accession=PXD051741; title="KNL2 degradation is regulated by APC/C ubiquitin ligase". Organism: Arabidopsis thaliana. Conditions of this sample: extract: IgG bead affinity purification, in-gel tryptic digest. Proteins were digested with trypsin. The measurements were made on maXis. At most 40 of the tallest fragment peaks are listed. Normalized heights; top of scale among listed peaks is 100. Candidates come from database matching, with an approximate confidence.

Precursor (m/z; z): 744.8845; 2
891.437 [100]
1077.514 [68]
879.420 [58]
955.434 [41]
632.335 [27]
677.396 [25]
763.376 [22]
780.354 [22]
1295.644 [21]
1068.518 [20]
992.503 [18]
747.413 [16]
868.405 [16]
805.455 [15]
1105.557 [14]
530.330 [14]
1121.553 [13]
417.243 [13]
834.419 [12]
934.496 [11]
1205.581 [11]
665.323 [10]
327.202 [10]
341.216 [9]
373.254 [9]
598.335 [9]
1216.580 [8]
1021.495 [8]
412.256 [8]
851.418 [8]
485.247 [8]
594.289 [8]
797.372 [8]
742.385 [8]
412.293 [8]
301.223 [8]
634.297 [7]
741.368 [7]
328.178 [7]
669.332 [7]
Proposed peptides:
* LGIQWGAMGSDVVR [confident]
Formula: C65H105N19O19S | Calculated monoisotopic mass: 1487.7555 Da | Error: -0.7 ppm | Intensity explained: 39% | Neutral mass: 1487.754 Da
Peaks accounted for: 373.254: y3, 412.256: b4, 594.289: y11-H2O++, 598.335: b5, 632.335: y6, 763.376: y7, 834.419: y8, 891.437: y9, 1077.514: y10, 1205.581: y11